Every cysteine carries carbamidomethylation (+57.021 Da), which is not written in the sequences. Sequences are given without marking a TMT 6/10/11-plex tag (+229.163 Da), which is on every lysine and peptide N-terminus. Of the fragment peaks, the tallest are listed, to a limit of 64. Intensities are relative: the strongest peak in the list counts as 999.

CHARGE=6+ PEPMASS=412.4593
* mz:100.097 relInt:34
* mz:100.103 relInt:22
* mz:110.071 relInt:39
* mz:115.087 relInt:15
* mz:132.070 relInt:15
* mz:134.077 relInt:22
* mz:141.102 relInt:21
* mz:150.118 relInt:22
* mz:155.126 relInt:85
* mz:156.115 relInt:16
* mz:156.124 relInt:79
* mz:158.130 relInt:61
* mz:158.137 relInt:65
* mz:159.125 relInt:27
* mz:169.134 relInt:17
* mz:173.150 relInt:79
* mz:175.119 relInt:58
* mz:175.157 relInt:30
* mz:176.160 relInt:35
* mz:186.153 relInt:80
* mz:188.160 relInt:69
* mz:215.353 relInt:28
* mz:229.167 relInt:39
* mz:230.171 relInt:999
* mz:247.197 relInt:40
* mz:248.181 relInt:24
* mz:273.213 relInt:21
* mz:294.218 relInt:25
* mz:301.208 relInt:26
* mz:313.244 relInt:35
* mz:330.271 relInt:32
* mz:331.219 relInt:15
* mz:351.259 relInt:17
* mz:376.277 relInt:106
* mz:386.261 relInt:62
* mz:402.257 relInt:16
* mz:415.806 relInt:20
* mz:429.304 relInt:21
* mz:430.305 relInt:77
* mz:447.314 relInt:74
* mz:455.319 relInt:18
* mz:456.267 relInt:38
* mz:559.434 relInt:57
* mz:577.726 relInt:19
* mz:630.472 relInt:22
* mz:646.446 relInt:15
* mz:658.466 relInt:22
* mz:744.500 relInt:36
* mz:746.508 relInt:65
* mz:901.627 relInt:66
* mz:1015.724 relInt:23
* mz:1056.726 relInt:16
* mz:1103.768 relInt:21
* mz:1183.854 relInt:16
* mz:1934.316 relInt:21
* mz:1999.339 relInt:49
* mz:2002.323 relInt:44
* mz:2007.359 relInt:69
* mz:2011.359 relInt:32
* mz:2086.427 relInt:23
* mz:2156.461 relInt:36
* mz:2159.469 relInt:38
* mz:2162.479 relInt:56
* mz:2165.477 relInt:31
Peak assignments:
376.28,y1
447.31,y2
901.63,y4
294.22,b1^2+
658.47,b2
1015.72,b3
429.30,y2-H2O
559.43,a1
630.47,a2
230.17,cleaved tag
Rank 1: KAKPVKPKAK
Conf.: 0.90
Could also be: none
Modified residues: only the fixed ones | Calculated monoisotopic mass: 2468.7111 Da | Precursor error: +0.4 ppm | Bond coverage: 6 of 9 | From protein: Histone H1.0 (H1-0, P07305) | Protein positions: 175-184 | Organism: Homo sapiens | Precursor neutral mass: 2468.712 Da | Order not fixed by the main ion series: P4-K6, P7-K8

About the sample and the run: Organism: Homo sapiens. The sample: strain: iPSC line with NKX2-1 GFP and SFTPC tdTomato reporters; material: iPSC-derived alveolar epithelial type 2 cells; genotype: doxycycline-inducible KRAS G12D in AAVS1; extract: phosphopeptide enrichment; tmt mix: doxycycline vs vehicle. The sample was digested using trypsin. The instrument used was Q Exactive HF-X. Fragments with a clear isotope pattern were recalculated as singly charged ions.